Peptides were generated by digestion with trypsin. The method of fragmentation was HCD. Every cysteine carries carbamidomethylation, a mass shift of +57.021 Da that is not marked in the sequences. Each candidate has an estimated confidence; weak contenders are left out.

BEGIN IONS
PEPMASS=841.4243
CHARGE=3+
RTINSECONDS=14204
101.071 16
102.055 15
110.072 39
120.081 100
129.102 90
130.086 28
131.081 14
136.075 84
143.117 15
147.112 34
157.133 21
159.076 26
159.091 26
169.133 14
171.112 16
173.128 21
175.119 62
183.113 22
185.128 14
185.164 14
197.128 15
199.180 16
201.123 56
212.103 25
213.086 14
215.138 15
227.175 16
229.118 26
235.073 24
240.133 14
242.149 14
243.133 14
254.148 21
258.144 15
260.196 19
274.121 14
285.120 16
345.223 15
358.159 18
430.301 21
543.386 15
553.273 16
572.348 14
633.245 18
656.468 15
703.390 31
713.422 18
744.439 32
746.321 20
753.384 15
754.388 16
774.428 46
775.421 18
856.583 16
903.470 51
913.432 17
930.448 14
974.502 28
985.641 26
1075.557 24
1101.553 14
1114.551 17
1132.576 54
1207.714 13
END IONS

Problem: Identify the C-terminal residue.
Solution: It is arginine (R).

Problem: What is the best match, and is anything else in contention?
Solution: {"ICNNMLLAISM[+15.9949]IGTAEAMNLGIR": "confident, 99%"}

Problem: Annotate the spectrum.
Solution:
- y1, 175.12
- y11, 1132.58
- y8, 903.47
- y7, 774.43
- y6, 703.39
- y9, 974.50
- y10, 1075.56
- b5, 633.25
- b8-17, 913.43
- y11-18, 1114.55
- y3, 345.22
- imm. E, 102.06
- b2, 274.12
- b8, 930.45
- y5, 572.35

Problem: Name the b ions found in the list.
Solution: b2, b5 and b8.

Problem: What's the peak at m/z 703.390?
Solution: You are looking at y6 at m/z 703.390, which corresponds to the last 6 residues (MNLGIR), charge 1+.

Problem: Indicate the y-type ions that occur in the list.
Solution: y1, y3, y5, y6, y7, y8, y9, y10 and y11.

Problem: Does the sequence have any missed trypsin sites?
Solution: None.